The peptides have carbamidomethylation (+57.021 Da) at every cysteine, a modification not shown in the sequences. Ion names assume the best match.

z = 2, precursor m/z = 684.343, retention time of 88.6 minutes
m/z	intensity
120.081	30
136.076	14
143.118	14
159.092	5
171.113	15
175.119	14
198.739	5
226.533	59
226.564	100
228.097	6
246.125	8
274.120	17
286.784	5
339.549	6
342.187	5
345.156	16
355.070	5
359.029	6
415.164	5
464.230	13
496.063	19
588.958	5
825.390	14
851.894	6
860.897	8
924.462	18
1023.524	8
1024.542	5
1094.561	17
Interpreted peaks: 175.119 is y(1) | 464.230 is y(4) | 825.390 is y(7) | 924.462 is y(8) | 1023.524 is y(9) | 1094.561 is y(10) | 274.120 is b(2) | 345.156 is b(3) | 246.125 is a(2) | 120.081 is immonium F | 159.092 is immonium W
Top candidate: SWAVVVFDSMAR (firm)
PTMs: none; Calculated mass: 1366.6704 Da; Matched intensity: 36%; Bond coverage: 6 of 11; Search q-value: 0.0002; Source protein: Piwi domain-containing protein (FOMPIDRAFT_1111804, S8EIZ4); Residues: 301-312; Precursor neutral mass: 1366.671 Da; Stretches of unproven order: S1-W2, V6-D8, S9-A11

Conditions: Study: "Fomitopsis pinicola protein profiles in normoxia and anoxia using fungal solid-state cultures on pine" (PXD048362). The origin of the sample is Fomitopsis pinicola. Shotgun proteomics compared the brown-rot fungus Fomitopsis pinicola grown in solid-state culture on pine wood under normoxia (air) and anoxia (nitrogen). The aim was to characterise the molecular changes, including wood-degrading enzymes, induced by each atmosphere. Enzyme used for proteolysis: trypsin. Instrument of acquisition: Orbitrap Exploris 480.